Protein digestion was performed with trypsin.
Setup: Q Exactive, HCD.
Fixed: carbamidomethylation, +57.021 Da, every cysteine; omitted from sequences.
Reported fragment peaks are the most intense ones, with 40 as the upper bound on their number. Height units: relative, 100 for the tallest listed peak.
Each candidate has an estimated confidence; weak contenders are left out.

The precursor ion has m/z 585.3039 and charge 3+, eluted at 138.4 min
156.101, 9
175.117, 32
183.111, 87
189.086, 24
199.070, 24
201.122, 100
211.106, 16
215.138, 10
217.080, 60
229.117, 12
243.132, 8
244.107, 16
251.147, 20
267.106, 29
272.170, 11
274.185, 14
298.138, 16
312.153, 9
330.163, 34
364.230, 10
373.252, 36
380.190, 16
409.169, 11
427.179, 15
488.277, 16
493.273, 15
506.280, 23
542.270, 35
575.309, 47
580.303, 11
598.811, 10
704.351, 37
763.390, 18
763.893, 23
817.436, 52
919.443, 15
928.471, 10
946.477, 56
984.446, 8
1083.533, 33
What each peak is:
* 175.12 = y1 +R
* 274.19 = y2 +V
* 373.25 = y3 +V
* 488.28 = y4 +D
* 575.31 = y5 +S
* 704.35 = y6 +E
* 817.44 = y7 +L
* 946.48 = y8 +E
* 1083.53 = y9 +H
* 542.27 = y9^2
* 598.81 = y10^2 +L
* 763.39 = y13^2 +SEL
* 229.12 = b2 +EV
* 928.47 = y8-18
* 211.11 = b2-18
* 298.14 = b3-18
* 427.18 = b4-18
* 919.44 = b8-18
* 201.12 = a2
* 189.09 = internal-SE-28
* 199.07 = internal-SE-18
* 215.14 = internal-EL-28
* 217.08 = internal-SE
* 243.13 = internal-EL
* 251.15 = internal-LH
* 267.11 = internal-HE
* 312.15 = internal-SEL-18
* 330.16 = internal-SEL
* 364.23 = internal-LLH
* 380.19 = internal-LHE
* 493.27 = internal-ELLH
* 763.89 = y13^2 M+1
Match: EVSELLHELESDVVR
Confidence: secure, 99%
Molecular formula: C75H124N20O28 | Theoretical neutral mass: 1752.8894 Da | Precursor error: +0.3 ppm | Bond coverage: 11 of 14 | Observed mass: 1752.890 Da | Order taken from the database: E1-V2, S3-L5